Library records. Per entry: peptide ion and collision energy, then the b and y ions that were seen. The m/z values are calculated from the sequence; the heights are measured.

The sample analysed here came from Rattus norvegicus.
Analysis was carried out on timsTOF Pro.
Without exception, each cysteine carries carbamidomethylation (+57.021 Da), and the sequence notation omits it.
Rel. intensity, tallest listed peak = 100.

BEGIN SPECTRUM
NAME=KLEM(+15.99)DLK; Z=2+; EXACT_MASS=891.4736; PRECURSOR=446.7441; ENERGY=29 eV
242.186/56.3 (b2)
260.197/54.0 (y2)
371.229/43.7 (b3)
375.224/54.0 (y3)
633.291/100.0 (b5)
651.302/68.3 (y5)
746.375/68.3 (b6)
764.386/55.6 (y6)
END SPECTRUM

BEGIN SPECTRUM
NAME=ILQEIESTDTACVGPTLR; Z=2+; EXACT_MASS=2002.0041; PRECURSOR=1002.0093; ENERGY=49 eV
355.234/61.5 (b3)
484.277/80.2 (b4)
486.303/68.8 (y4)
543.325/88.5 (y5)
597.361/46.9 (b5)
642.393/42.7 (y6)
726.403/100.0 (b6)
802.424/50.0 (y7)
813.435/63.5 (b7)
873.461/70.8 (y8)
974.509/15.6 (y9)
1029.510/50.0 (b9)
1089.536/30.2 (y10)
1190.583/42.7 (y11)
1277.615/45.8 (y12)
1406.658/80.2 (y13)
1519.742/26.0 (y14)
END SPECTRUM

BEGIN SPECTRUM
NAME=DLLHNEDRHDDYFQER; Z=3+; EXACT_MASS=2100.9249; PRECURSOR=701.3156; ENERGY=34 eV
432.220/58.9 (y3)
479.261/41.1 (b4)
497.241/68.6 (b8 2+)
555.236/91.9 (y8 2+)
593.304/87.1 (b5)
623.284/44.4 (b10 2+)
633.286/62.1 (y9 2+)
680.797/46.8 (b11 2+)
690.800/100.0 (y10 2+)
722.347/29.8 (b6)
742.352/26.6 (y5)
755.321/73.4 (y11 2+)
812.343/43.6 (y12 2+)
837.374/8.9 (b7)
857.379/50.0 (y6)
880.872/44.4 (y13 2+)
937.414/64.5 (y14 2+)
964.414/71.8 (b15 2+)
END SPECTRUM

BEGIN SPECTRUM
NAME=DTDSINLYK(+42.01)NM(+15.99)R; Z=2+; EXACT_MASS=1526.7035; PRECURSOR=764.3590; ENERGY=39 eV
217.082/90.8 (b2)
322.154/49.1 (y2)
332.109/58.9 (b3)
419.141/70.5 (b4)
436.197/37.0 (y3)
532.225/50.9 (b5)
606.303/39.9 (y4)
646.268/12.1 (b6)
759.352/60.7 (b7)
769.366/46.8 (y5)
882.450/65.3 (y6)
922.415/35.3 (b8)
996.493/100.0 (y7)
1109.577/12.7 (y8)
1196.609/28.3 (y9)
1311.636/45.1 (y10)
END SPECTRUM

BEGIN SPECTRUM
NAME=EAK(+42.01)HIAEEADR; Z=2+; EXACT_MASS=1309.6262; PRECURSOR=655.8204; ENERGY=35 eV
290.146/14.1 (y2)
361.183/10.0 (y3)
371.193/9.4 (b3)
490.226/3.7 (y4)
508.251/30.7 (b4)
619.268/30.1 (y5)
621.336/25.8 (b5)
690.305/100.0 (y6)
692.373/18.0 (b6)
803.389/95.6 (y7)
821.415/3.7 (b7)
940.448/40.4 (y8)
950.458/12.6 (b8)
1021.495/3.7 (b9)
1110.554/9.7 (y9)
1136.522/10.0 (b10)
END SPECTRUM

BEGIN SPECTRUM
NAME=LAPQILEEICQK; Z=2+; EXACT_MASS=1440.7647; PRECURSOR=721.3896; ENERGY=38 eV
410.240/28.1 (b4)
435.202/45.6 (y3)
523.324/34.4 (b5)
548.286/58.1 (y4)
636.408/41.3 (b6)
677.329/55.6 (y5)
806.371/32.5 (y6)
919.455/100.0 (y7)
1032.539/71.9 (y8)
1160.598/15.0 (y9)
1257.651/15.6 (y10)
END SPECTRUM